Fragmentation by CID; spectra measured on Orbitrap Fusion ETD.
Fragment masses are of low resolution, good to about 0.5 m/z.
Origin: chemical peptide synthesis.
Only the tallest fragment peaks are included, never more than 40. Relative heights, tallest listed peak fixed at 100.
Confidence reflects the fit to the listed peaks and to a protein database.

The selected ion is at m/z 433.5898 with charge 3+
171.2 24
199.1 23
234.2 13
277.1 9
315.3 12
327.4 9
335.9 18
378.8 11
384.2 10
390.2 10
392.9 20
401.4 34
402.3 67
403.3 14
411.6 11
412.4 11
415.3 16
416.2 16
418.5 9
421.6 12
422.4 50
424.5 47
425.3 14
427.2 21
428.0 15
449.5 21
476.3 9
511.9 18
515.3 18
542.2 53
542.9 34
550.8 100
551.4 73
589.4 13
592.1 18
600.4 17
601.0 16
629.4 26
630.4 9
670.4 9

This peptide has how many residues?
Residues: 12.

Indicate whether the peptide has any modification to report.
Negative.

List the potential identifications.
VVKASGQNLNLR
ID confidence: 0.99

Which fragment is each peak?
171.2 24 a2
199.1 23 b2
234.2 13 none
277.1 9 none
315.3 12 y5²⁺
327.4 9 none
335.9 18 b7²⁺
378.8 11 none
384.2 10 none
390.2 10 none
392.9 20 b8²⁺
401.4 34 none
402.3 67 y3
403.3 14 y3 M+1
411.6 11 none
412.4 11 none
415.3 16 none
416.2 16 none
418.5 9 none
421.6 12 none
422.4 50 none
424.5 47 none
425.3 14 none
427.2 21 none
428.0 15 none
449.5 21 b9²⁺
476.3 9 none
511.9 18 none
515.3 18 y4
542.2 53 b6
542.9 34 none
550.8 100 y10²⁺
551.4 73 none
589.4 13 none
592.1 18 none
600.4 17 y11²⁺
601.0 16 none
629.4 26 y5
630.4 9 y5 M+1
670.4 9 b7

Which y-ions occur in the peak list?
y3, y4, y5, y10 and y11.

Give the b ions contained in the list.
b2, b6, b7, b8 and b9.

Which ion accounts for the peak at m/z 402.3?
m/z 402.3 = y3; the last 3 residues (NLR), charge 1+.